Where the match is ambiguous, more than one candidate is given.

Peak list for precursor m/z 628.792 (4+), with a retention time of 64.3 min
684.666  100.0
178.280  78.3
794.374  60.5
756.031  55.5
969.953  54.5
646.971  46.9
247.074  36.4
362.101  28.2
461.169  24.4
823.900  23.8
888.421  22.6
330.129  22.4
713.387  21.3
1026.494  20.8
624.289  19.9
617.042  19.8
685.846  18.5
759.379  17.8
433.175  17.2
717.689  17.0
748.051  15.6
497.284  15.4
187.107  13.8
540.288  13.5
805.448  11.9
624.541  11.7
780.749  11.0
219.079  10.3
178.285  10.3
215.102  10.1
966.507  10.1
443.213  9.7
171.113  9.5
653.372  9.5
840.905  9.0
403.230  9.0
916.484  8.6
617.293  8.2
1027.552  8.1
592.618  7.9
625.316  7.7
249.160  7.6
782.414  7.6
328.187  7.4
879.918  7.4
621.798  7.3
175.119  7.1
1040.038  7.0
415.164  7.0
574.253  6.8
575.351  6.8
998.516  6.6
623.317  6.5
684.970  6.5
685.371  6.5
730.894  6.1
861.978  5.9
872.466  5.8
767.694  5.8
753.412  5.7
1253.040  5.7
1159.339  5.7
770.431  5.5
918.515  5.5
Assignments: y1 at 175.12, y3 at 403.23, y4 at 540.29, y5 at 653.37, y6 at 782.41, y11^2+ at 621.80, y12^2+ at 685.85, y13^2+ at 759.38, y14^2+ at 823.90, y15^2+ at 888.42, y15^3+ at 592.62, y16^2+ at 969.95, y16^3+ at 646.97, y17^2+ at 1026.49, y17^3+ at 684.67, y18^3+ at 717.69, y19^3+ at 756.03, y20^3+ at 794.37, b2 at 247.07, b3 at 362.10, b4 at 461.17, b5 at 574.25, a2 at 219.08, a4 at 433.18, precursor-H2O^4+ at 624.29, precursor-NH3^4+ at 624.54, int DV-CO at 187.11, int DV at 215.10, int DVI at 328.19, int DDV at 330.13, int DDVI at 443.21
Best candidate: MDDVIYEEFKGTGNMELHLDR
Conf.: 0.99
PTMs: none; Elemental formula: C108H166N28O37S2; Calculated monoisotopic mass: 2511.1410 Da; Matched intensity: 67%; Bonds covered: 15 of 20; Species: Bacillus subtilis; Neutral mass: 2511.139 Da; Residues whose order the peaks leave open: G11-M15, L19-D20

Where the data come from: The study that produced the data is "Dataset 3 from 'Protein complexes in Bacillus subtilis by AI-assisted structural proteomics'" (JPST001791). Taxon: Bacillus subtilis subsp. subtilis str. 168. Sample conditions: strain: 168; material: cells, soluble proteome; treatment: in-cell crosslinking with DSSO; extract: crosslinked peptides enriched by cation exchange and size exclusion chromatography. Protease used: trypsin. The peptides were measured on Orbitrap Fusion Lumos.